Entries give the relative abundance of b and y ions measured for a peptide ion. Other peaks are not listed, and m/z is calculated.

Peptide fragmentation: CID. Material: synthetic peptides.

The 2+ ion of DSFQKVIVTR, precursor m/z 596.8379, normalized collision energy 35
175.119	24	y1
203.066	7	b2
276.167	144	y2
294.197	1	y5(2+)
350.135	33	b3
358.245	25	y6(2+)
375.235	139	y3
422.274	21	y7(2+)
459.258	2	b8(2+)
478.193	55	b4
488.319	331	y4
495.808	178	y8(2+)
539.324	999	y9(2+)
587.388	821	y5
606.288	26	b5
705.357	113	b6
715.482	383	y6
818.441	75	b7
843.541	145	y7
917.509	36	b8
990.609	14	y8
1018.557	18	b9

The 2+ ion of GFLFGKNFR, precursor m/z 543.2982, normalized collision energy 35
175.119	18	y1
205.097	195	b2
282.666	16	y4(2+)
311.177	37	y5(2+)
318.181	316	b3
322.187	48	y2
325.687	1	b6(2+)
384.711	430	y6(2+)
436.230	219	y3
441.253	842	y7(2+)
456.242	3	b8(2+)
465.250	30	b4
514.787	112	y8(2+)
522.271	37	b5
564.325	146	y4
621.347	999	y5
650.366	13	b6
764.409	21	b7
768.415	913	y6
881.499	186	y7
911.477	23	b8
1028.568	1	y8

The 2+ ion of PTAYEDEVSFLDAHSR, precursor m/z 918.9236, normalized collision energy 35
262.151	15	y2
270.145	13	b3
399.210	76	y3
433.208	50	b4
470.247	379	y4
516.267	20	y9(2+)
562.251	96	b5
585.274	304	y5
638.302	14	y11(2+)
677.278	232	b6
698.358	313	y6
702.823	18	y12(2+)
784.355	87	y13(2+)
788.352	93	b14(2+)
806.320	134	b7
819.873	224	y14(2+)
845.426	350	y7
870.397	106	y15(2+)
905.389	203	b8
932.458	999	y8
992.421	75	b9
1031.527	422	y9
1139.489	54	b10
1160.569	339	y10
1252.573	68	b11
1275.596	424	y11
1367.600	191	b12
1404.639	247	y12
1438.637	37	b13
1567.702	116	y13
1575.696	97	b14
1638.740	41	y14
1662.728	40	b15
1739.787	4	y15

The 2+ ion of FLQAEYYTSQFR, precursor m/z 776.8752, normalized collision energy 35
261.160	51	b2
322.187	202	y2
389.218	190	b3
401.198	3	y6(2+)
450.246	180	y3
460.255	124	b4
482.730	9	y7(2+)
537.278	480	y4
547.251	3	y8(2+)
589.298	312	b5
638.326	981	y5
646.799	502	y10(2+)
703.341	61	y11(2+)
752.361	481	b6
801.389	759	y6
915.425	329	b7
964.452	999	y7
1016.472	311	b8
1093.495	492	y8
1103.504	118	b9
1164.532	564	y9
1231.563	213	b10
1292.591	141	y10
1378.631	111	b11
1405.675	1	y11

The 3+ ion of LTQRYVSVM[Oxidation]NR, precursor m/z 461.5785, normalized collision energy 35
175.119	5	y1
215.139	99	b2
250.153	5	b4(2+)
268.136	26	y4(2+)
289.162	42	y2
311.652	110	y5(2+)
331.685	66	b5(2+)
343.198	6	b3
361.187	14	y6(2+)
381.219	382	b6(2+)
424.735	91	b7(2+)
436.197	188	y3
442.718	20	y7(2+)
474.269	15	b8(2+)
499.299	22	b4
520.769	71	y8(2+)
535.266	105	y4
547.787	31	b9(2+)
584.798	999	y9(2+)
622.298	592	y5
635.322	298	y10(2+)
662.362	40	b5
721.366	37	y6
761.430	87	b6
848.462	25	b7
884.429	3	y7
947.531	2	b8

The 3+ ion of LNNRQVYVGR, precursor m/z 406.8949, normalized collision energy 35
116.574	1	y2(2+)
166.108	9	y3(2+)
175.119	10	y1
228.134	111	b2
232.140	162	y2
247.640	91	y4(2+)
249.643	29	b4(2+)
297.174	34	y5(2+)
313.672	111	b5(2+)
331.209	477	y3
342.177	13	b3
361.203	5	y6(2+)
363.206	264	b6(2+)
439.254	64	y7(2+)
444.738	110	b7(2+)
494.272	999	y4
496.275	486	y8(2+)
498.278	29	b4
522.783	2	b9(2+)
553.297	294	y9(2+)
593.341	82	y5
626.337	66	b5
721.399	8	y6
725.405	88	b6
888.469	10	b7

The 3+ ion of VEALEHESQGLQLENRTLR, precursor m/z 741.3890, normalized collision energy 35
229.118	58	b2
273.180	2	y4(2+)
288.203	3	y2
300.155	90	b3
330.201	35	y5(2+)
340.174	5	b6(2+)
389.251	11	y3
404.695	2	b7(2+)
413.239	19	b4
448.211	1	b8(2+)
451.264	19	y7(2+)
512.241	3	b9(2+)
515.294	22	y8(2+)
540.751	7	b10(2+)
542.282	21	b5
545.352	4	y4
571.836	12	y9(2+)
597.293	3	b11(2+)
600.346	59	y10(2+)
659.395	105	y5
661.323	17	b12(2+)
664.376	44	y11(2+)
679.341	61	b6
717.865	3	b13(2+)
772.413	436	y13(2+)
782.386	3	b14(2+)
788.437	2	y6
808.384	53	b7
839.408	1	b15(2+)
840.942	999	y14(2+)
895.416	10	b8
901.521	4	y7
905.464	692	y15(2+)
917.458	8	b16(2+)
962.006	240	y16(2+)
967.982	9	b17(2+)
997.524	556	y17(2+)
1023.474	16	b9
1024.524	42	b18(2+)
1029.580	2	y8
1062.046	65	y18(2+)
1080.496	9	b10
1142.664	1	y9
1193.580	9	b11
1199.686	1	y10
1321.638	3	b12
1327.744	1	y11
1414.776	1	y12
1434.722	2	b13
1563.765	7	b14